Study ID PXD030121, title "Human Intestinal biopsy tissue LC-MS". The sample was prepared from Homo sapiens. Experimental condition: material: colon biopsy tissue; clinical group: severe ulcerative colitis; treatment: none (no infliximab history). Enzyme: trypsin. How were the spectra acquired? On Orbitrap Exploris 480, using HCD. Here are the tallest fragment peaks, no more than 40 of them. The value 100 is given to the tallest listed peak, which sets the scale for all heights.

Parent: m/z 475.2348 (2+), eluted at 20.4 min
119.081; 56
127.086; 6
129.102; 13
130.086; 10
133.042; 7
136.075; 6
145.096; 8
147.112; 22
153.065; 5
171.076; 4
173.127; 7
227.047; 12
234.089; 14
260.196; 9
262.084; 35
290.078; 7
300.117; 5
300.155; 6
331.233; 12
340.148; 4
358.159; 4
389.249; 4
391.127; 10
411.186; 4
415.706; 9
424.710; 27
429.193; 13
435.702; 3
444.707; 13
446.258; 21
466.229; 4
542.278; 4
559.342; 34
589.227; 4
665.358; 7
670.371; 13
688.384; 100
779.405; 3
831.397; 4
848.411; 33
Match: TC[Carbamidomethyl]EIDALK
Estimated confidence: confident, 99%
Also possible: nothing close
Molecular formula: C39H68N10O15S
Error: -3.8 ppm
Cleavages seen: 7 of 7
From protein: Desmin (DES, P17661)
Protein positions: 332-339
Organism: Homo sapiens
Cleavage: one end was not made by the enzyme
Explained peaks: y1-H2O at 129.102, y1-NH3 at 130.086, imm C(cam) at 133.042, y1 at 147.112, a2 at 234.089, y2 at 260.196, b2 at 262.084, int(C[Carbamidomethyl]E) at 290.078, int(IDA) at 300.155, y3 at 331.233, int(EID-H2O) at 340.148, int(EID) at 358.159, b3 at 391.127, y7-H2O++ at 415.706, y7++ at 424.710, int(EIDA) at 429.193, y4 at 446.258, p-H2O++ at 466.229, y5 at 559.342, y6-H2O at 670.371, y6 at 688.384, y7 at 848.411